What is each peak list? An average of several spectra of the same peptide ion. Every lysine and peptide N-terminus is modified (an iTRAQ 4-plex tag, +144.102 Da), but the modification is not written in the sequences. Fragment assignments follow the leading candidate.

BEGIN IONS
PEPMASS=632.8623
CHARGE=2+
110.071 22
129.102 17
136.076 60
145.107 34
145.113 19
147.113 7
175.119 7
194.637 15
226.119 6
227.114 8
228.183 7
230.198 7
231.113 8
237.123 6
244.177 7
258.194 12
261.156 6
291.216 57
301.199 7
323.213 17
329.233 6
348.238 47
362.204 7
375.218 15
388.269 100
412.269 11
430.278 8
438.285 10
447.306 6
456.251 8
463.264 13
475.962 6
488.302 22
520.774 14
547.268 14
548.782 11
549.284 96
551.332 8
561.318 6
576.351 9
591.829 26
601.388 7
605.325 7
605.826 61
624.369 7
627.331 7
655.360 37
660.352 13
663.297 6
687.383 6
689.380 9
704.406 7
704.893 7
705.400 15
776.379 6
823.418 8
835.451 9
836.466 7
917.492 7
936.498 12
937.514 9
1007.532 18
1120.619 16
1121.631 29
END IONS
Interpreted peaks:
y1 +K	291.22
y2 +G	348.24
y3 +D	463.26
y4 +I	576.35
y5 +Q	704.41
y6 +M	835.45
y7 +T	936.50
y8 +A	1007.53
b1 +I	258.19
b2 +A	329.23
b3 +T	430.28
b4 +M	561.32
b5 +Q	689.38
b7 +ID	917.49
y5-NH3	687.38
b3-H2O	412.27
a1	230.20
tag ion	145.11
y6 13C	836.47
y7 13C	937.51
Candidate: IATMQIDGK - near certain
Elemental formula: C49[13C]6H97N13[15N]2O16S
Bond coverage: 8 of 8
Order taken from the database: none

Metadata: Sample: Plasmodium falciparum. The experiment used HCD for fragmentation.